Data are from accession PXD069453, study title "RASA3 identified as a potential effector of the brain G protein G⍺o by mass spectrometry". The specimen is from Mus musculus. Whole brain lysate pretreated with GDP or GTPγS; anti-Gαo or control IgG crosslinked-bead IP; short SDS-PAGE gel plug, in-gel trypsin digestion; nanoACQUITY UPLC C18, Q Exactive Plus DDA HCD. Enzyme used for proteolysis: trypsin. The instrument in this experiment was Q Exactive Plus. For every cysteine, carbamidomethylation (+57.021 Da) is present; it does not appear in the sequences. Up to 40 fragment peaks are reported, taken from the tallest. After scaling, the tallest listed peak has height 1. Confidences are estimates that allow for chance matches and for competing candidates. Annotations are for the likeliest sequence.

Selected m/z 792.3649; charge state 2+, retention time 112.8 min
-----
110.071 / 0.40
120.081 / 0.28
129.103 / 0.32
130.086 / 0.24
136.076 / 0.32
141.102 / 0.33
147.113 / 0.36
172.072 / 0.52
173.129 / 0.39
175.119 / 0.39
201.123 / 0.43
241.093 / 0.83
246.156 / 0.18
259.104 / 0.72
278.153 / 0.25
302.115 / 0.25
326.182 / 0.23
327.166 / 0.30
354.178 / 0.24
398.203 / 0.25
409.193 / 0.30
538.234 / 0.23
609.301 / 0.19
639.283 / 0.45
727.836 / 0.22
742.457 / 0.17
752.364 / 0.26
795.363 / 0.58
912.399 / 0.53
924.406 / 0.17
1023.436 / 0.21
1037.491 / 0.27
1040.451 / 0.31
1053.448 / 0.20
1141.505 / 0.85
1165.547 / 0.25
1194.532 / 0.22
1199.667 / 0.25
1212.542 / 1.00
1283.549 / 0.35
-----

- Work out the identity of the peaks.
    147.113 y1+ +K
  278.153 y2+ +M
  409.193 y3+ +M
  538.234 y4+ +E
  639.283 y5+ +T
  752.364 y6+ +L
  912.399 y7+ +C
  1040.451 y8+ +Q
  1141.505 y9+ +T
  1212.542 y10+ +A
  172.072 b2+ +GN
  259.104 b3+ +S
  129.103 y1-H2O+
  130.086 y1-NH3+
  1023.436 y8-NH3+
  1194.532 y10-H2O+
  241.093 b3-H2O+
  354.178 b4-H2O+
  173.129 SL-CO internal
  201.123 SL internal

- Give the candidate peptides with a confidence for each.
  GNSLATQCLTEMMK - 99%